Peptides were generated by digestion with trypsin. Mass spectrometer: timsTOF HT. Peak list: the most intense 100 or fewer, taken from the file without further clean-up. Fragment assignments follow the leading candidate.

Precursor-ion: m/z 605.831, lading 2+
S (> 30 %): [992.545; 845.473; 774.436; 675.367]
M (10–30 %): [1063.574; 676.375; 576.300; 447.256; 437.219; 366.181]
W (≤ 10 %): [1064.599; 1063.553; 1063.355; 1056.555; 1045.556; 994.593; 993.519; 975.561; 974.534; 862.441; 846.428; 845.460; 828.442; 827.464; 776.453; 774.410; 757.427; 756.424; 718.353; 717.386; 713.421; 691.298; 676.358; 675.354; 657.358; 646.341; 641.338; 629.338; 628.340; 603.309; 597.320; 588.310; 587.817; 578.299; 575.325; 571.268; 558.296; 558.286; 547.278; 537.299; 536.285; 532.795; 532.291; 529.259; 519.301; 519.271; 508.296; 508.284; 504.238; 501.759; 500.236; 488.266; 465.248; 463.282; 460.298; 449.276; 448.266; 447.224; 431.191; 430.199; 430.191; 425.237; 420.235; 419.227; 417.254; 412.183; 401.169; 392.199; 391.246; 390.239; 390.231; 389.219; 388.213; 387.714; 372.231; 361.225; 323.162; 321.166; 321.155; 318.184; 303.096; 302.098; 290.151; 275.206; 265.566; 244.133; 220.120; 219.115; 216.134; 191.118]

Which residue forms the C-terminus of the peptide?
K = lysine.

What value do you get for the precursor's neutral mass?
Using (m/z − 1.00728) × 2, the mass is 1209.647 Da.

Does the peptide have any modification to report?
No.

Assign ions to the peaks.
275.206 y2; 390.231 y3; 447.256 y4; 576.300 y5; 675.367 y6; 774.436 y7; 387.714 y7++; 845.473 y8; 992.545 y9; 1063.574 y10; 532.291 y10++; 219.115 b2; 366.181 b3; 437.219 b4; 536.285 b5; 372.231 y3-H2O; 558.286 y5-H2O; 657.358 y6-H2O; 756.424 y7-H2O; 827.464 y8-H2O; 828.442 y8-NH3; 974.534 y9-H2O; 488.266 y9-NH3++; 1045.556 y10-H2O; 191.118 a2; 508.296 a5; 597.320 prec-NH3++; 290.151 internal-AFA; 302.098 internal-EGD; 318.184 internal-FAV; 389.219 internal-AFAV; 401.169 internal-VEGD; 430.191 internal-EGDK; 388.213 y7++ isotope; 431.191 internal-EGDK isotope; 532.795 y10++ isotope; 676.375 y6 isotope; 757.427 y7-H2O isotope

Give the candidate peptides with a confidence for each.
FAFAVVEGDKK
Confidence: high

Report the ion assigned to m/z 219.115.
What appears at m/z 219.115 is b2, namely the first 2 residues (FA), charge 1+.